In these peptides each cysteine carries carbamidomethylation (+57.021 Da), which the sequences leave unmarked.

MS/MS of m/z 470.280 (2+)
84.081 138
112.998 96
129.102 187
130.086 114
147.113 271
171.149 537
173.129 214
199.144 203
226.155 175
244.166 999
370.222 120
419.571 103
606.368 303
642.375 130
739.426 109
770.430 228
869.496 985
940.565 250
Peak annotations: 147.11 y1, 244.17 y2, 642.38 y6, 739.43 y7, 370.22 y7^2+, 129.10 y1-H2O, 130.09 y1-NH3, 226.16 y2-H2O, 173.13 a2, 84.08 K-NH3 immonium
Assignment: SLPGLVEPK 99%
Modified residues: none | Chemical formula: C43H74N10O13 | Theoretical neutral mass: 938.5437 Da | Backbone bonds with an ion: 4 of 8 | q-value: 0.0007 | Organism: Toxoplasma gondii

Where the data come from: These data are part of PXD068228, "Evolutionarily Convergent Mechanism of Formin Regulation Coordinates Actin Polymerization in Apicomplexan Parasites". The sample was sourced from Toxoplasma gondii ME49. The study asks how formin 1 (FRM1) in Toxoplasma gondii is positioned at the parasite apex and regulated during the switch from intracellular replication to motility. Proteins bound to beads, likely co-purifying with FRM1, were identified by mass spectrometry; this revealed a complex with a protein methyltransferase. Experimental condition: strain: ME49; extract: in-gel tryptic digest. The proteins underwent trypsin digestion. Run on Orbitrap Eclipse.